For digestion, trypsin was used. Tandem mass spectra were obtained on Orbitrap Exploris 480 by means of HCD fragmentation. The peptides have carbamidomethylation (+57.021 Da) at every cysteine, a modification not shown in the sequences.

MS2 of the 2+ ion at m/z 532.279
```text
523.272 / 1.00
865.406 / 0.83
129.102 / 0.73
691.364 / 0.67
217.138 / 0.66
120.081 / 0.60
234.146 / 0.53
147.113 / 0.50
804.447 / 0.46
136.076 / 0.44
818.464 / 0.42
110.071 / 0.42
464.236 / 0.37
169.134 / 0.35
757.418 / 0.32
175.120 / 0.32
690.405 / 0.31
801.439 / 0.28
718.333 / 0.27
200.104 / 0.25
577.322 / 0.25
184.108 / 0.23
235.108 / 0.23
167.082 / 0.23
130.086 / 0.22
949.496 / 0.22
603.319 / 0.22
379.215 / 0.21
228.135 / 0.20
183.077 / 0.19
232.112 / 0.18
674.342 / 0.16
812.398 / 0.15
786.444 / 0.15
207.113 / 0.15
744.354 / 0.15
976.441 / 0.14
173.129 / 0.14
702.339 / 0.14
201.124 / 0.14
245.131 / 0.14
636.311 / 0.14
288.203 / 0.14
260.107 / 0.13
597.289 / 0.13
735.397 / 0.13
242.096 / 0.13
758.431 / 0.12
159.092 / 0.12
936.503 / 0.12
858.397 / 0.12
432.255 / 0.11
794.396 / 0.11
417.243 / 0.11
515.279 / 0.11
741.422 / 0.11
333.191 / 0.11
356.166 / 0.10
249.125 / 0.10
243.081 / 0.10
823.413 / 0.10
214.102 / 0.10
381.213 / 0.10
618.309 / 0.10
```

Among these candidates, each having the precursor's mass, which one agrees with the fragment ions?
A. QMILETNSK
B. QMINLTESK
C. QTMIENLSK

Answer: B
Matched b and y ions per candidate: 5 for A, 7 for B and 2 for C.

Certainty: high
Peak assignments: y1 +K (147.113), y2 +S (234.146), y4 +TE (464.236), y5 +L (577.322), y6 +N (691.364), y7 +I (804.447), b2 +QM (260.107), y1-H2O (129.102), y1-NH3 (130.086), y6-NH3 (674.342), y7-H2O (786.444), b2-H2O (242.096), b2-NH3 (243.081), b3-NH3 (356.166), b7-H2O (812.398), a2 (232.112), precursor-H2O(2+) (523.272)
Likely interfering peptide: KHPDASVNFSEFSK, charge 3, m/z 531.60; its peaks: y3 (381.213), y5 (597.289), b6 (636.311), y6 (744.354), y7 (858.397)